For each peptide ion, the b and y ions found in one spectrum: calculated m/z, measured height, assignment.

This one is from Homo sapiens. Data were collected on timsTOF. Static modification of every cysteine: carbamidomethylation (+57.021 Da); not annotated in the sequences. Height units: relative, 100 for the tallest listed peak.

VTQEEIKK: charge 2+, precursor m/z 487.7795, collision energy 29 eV
[201.123,100] b2
[275.208,32] y2
[329.182,63] b3
[388.292,55] y3
[458.225,61] b4
[517.334,73] y4
[587.267,44] b5
[646.377,30] y5
[700.351,54] b6
[828.446,49] b7
[875.483,25] y7

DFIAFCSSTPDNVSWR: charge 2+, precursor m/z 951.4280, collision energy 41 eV
[263.103,31] b2
[361.198,19] y2
[376.187,100] b3
[447.224,49] b4
[448.230,89] y3
[547.299,21] y4
[594.292,55] b5
[661.342,26] y5
[754.323,62] b6
[776.369,12] y6
[841.355,38] b7
[873.421,74] y7
[928.387,12] b8
[974.469,23] y8
[1029.435,31] b9
[1061.501,17] y9
[1126.487,33] b10
[1148.533,18] y10
[1241.514,13] b11
[1308.564,23] y11
[1355.557,22] b12
[1454.626,7] b13
[1455.632,12] y12
[1526.669,11] y13

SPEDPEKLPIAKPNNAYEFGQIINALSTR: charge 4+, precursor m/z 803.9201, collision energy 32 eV
[276.167,29] y2
[363.199,37] y3
[387.727,46] y7++
[429.162,13] b4
[444.269,22] y8++
[476.283,35] y4
[508.298,94] y9++
[547.320,37] y5
[610.343,49] y11++
[655.257,10] b6
[661.363,100] y6
[756.396,27] y13++
[774.447,78] y7
[851.444,40] b16++
[887.531,13] y8
[896.436,30] b8
[932.976,30] b17++
[993.489,40] b9
[997.497,43] b18++
[1015.589,27] y9
[1018.532,10] y18++
[1071.031,30] b19++
[1072.611,12] y10
[1099.542,26] b20++
[1163.571,32] b21++
[1220.113,25] b22++
[1276.655,10] b23++

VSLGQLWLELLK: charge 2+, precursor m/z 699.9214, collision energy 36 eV
[260.197,49] y2
[357.213,80] b4
[373.281,59] y3
[485.272,75] b5
[502.324,41] y4
[598.356,39] b6
[615.408,100] y5
[784.435,39] b7
[801.487,47] y6
[897.519,36] b8
[914.571,28] y7
[1026.562,57] b9
[1042.630,26] y8
[1099.651,61] y9
[1212.735,34] y10
[1299.767,51] y11

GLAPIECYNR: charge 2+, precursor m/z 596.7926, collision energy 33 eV
[242.150,25] b3
[339.203,33] b4
[452.225,14] y3
[452.287,9] b5
[581.329,10] b6
[612.256,16] y4
[741.298,100] y5
[854.383,30] y6
[904.423,9] b8
[951.435,49] y7
[1022.472,21] y8

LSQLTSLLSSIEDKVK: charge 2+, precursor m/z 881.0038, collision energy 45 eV
[246.181,26] y2
[329.182,33] b3
[374.276,22] y3
[442.266,65] b4
[489.303,25] y4
[543.314,21] b5
[618.346,30] y5
[630.346,17] b6
[731.430,21] y6
[743.430,20] b7
[818.462,62] y7
[856.514,22] b8
[905.494,100] y8
[943.546,24] b9
[1018.578,66] y9
[1131.662,13] y10
[1218.694,22] y11
[1272.705,8] b12
[1319.742,23] y12
[1387.731,11] b13
[1432.826,14] y13
[1515.826,20] b14

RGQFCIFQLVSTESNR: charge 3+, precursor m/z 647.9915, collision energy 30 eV
[519.253,77] b8++
[575.795,49] b9++
[649.287,34] b5
[693.316,74] y6
[762.372,100] b6
[792.385,38] y7
[905.469,55] y8
[1150.583,38] b9
[1180.596,34] y10

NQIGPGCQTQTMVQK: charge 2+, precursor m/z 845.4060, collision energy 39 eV
[243.109,51] b2
[356.193,100] b3
[374.240,83] y3
[413.214,52] b4
[505.280,24] y4
[855.378,25] b8
[956.425,35] b9
[963.493,21] y8
[1123.523,20] y9
[1277.598,29] y11
[1316.572,42] b12
[1334.619,32] y12